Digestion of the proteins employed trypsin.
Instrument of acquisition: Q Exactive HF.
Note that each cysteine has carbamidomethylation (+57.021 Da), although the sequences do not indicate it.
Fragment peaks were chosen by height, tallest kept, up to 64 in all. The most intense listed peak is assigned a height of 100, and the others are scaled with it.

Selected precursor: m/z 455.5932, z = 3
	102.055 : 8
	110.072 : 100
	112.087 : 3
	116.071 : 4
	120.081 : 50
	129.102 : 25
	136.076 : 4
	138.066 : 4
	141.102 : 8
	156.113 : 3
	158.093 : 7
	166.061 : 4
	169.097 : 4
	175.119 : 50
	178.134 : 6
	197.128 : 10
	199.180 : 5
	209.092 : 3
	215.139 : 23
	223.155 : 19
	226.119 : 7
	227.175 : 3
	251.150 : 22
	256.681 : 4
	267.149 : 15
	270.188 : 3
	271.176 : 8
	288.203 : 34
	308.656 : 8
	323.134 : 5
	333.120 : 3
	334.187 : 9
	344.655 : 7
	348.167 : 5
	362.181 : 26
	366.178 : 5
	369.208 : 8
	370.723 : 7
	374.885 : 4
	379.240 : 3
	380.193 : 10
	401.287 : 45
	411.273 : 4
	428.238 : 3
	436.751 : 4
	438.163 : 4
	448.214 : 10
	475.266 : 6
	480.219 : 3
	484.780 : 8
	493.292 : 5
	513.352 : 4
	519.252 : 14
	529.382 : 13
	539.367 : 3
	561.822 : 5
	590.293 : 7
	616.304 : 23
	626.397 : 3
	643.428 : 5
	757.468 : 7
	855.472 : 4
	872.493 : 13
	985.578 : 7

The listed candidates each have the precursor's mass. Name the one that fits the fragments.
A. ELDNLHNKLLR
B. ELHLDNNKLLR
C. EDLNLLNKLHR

Answer: B, ELHLDNNKLLR. How many b and y ions does each candidate match? 6 for A, 13 for B and 1 for C.

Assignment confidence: almost certain
Peaks accounted for: 110.072 -> imm. H, 175.119 -> y1, 401.287 -> y3, 288.203 -> y2, 362.181 -> b3-H2O, 215.139 -> a2, 251.150 -> internal LH, 223.155 -> internal LH-CO, 529.382 -> y4, 872.493 -> y7, 380.193 -> b3, 484.780 -> y8-NH3++, 271.176 -> y2-NH3, 102.055 -> a1, 590.293 -> b5-H2O, 370.723 -> y6-NH3++, 158.093 -> y1-NH3, 757.468 -> y6, 985.578 -> y8, 475.266 -> b4-H2O, 366.178 -> internal HLD, 561.822 -> y9++, 199.180 -> internal LL-CO, 493.292 -> y8++, 643.428 -> y5, 374.885 -> y9+++, 855.472 -> y7-NH3, 436.751 -> y7++, 256.681 -> y4-NH3++, 112.087 -> imm. R-NH3, 626.397 -> y5-NH3, 428.238 -> y7-NH3++, 480.219 -> internal HLDN, 379.240 -> y6++, 227.175 -> internal LL